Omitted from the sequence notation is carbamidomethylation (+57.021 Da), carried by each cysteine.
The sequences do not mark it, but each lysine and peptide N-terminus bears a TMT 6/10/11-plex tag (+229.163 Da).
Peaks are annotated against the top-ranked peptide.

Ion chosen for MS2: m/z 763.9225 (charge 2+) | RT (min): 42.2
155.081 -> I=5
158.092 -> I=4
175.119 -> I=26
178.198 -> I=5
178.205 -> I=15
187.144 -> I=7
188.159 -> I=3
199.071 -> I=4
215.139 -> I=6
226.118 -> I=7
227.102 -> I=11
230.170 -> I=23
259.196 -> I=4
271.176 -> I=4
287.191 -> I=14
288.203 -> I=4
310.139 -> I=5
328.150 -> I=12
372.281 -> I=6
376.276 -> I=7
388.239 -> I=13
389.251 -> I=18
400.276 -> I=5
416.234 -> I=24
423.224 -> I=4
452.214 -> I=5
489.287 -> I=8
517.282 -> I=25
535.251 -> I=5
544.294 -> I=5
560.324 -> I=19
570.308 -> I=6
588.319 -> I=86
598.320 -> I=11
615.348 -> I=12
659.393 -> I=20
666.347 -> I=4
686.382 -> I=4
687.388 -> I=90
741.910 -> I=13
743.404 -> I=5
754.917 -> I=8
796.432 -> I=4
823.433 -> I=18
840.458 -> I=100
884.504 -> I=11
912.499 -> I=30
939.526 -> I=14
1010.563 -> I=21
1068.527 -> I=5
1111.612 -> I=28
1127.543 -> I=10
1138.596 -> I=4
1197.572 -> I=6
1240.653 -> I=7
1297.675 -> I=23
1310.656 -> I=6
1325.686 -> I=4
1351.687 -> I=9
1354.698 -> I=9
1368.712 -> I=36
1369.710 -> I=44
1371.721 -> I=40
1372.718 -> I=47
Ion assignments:
y1	175.119
y2	288.203
y3	389.251
y5	615.348
y6	686.382
y7	743.404
y8	840.458
y9	939.526
y10	1010.563
y11	1111.612
y12	1240.653
b1	287.191
b2	416.234
b3	517.282
b4	588.319
b5	687.388
b8	912.499
b10	1138.596
y1-NH3	158.092
y2-NH3	271.176
y5-NH3	598.320
y8-NH3	823.433
b4-H2O	570.308
a1	259.196
a2	388.239
a3	489.287
a4	560.324
a5	659.393
a8	884.504
precursor-H2O²⁺	754.917
PG internal	155.081
TL-CO internal	187.144
TL internal	215.139
PGA internal	226.118
PE internal	227.102
PET-H2O internal	310.139
PET internal	328.150
PGAPE internal	452.214
tag ion	230.170
Candidate: GETAVPGAPETLR
ID confidence: near certain
Runners-up: -
Mods: only the fixed ones; Explained intensity: 69%; Backbone bonds with an ion: 11 of 12; Observed mass: 1525.830 Da; Order not fixed by the main ion series: P9-E10

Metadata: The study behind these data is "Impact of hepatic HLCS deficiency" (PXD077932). The specimen is from Mus musculus. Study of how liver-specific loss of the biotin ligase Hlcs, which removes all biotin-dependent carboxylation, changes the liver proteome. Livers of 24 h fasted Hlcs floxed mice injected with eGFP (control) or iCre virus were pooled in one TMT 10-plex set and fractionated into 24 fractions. Sample conditions: run type: fraction series; material: liver; genotype: Hlcs floxed; time: 24 h fasted; tmt mix: eGFP-injected control and iCre-injected Hlcs liver knockout; fraction: 4. Digestion: trypsin. The instrument in this experiment was Orbitrap Fusion Lumos; ions were fragmented by HCD.